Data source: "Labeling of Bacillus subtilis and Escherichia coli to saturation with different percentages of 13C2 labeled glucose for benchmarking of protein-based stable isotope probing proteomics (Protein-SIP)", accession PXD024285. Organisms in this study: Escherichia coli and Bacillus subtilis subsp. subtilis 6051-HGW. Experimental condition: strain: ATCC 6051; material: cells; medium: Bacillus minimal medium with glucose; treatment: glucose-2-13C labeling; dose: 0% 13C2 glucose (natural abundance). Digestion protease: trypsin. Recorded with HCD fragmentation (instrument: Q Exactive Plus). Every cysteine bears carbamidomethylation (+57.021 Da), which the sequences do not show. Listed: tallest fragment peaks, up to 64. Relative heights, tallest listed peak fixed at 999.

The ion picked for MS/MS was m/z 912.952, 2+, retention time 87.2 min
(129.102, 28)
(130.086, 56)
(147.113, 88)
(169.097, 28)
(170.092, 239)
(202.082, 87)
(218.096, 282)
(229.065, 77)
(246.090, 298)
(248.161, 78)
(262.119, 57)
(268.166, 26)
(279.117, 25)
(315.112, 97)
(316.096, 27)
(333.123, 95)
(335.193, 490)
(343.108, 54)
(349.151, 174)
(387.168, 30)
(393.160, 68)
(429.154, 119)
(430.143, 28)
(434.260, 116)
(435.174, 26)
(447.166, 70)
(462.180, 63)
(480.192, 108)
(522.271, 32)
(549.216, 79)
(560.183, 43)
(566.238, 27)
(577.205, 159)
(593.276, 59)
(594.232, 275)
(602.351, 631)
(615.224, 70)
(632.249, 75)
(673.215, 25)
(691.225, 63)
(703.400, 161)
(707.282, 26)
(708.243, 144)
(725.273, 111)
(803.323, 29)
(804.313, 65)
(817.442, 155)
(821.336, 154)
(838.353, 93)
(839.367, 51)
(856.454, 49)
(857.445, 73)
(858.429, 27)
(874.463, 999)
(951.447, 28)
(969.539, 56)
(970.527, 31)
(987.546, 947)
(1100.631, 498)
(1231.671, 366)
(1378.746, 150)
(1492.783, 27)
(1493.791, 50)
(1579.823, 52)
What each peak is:
y1-H2O+ 129.102
y1-NH3+ 130.086
y1+ 147.113
internal PA 169.097
internal SN 202.082
a2+ 218.096
b2-NH3+ 229.065
b2+ 246.090
y2+ 248.161
internal NF 262.119
internal PAV 268.166
internal FM 279.117
b3-H2O+ 315.112
b3-NH3+ 316.096
b3+ 333.123
y3+ 335.193
internal SNF 349.151
internal NFM 393.160
b4-H2O+ 429.154
b4-NH3+ 430.143
y4+ 434.260
b4+ 447.166
internal MSNF 480.192
a5+ 566.238
b5-NH3+ 577.205
b5+ 594.232
y6+ 602.351
y7+ 703.400
b6-NH3+ 708.243
b6+ 725.273
y8+ 817.442
b7-NH3+ 821.336
b7+ 838.353
y9-H2O+ 856.454
y9+ 874.463
b8+ 951.447
y10-H2O+ 969.539
y10-NH3+ 970.527
y10+ 987.546
y11+ 1100.631
y12+ 1231.671
y13+ 1378.746
y14+ 1492.783
y15+ 1579.823
Likeliest peptide: NMSNFMIIGNTPAVSTK, very high, 99%
Mods: none
Matched intensity: 87%
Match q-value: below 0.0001
Organism: Bacillus subtilis
Precursor neutral mass: 1823.889 Da
Stretches of unproven order: N1-M2, P12-A13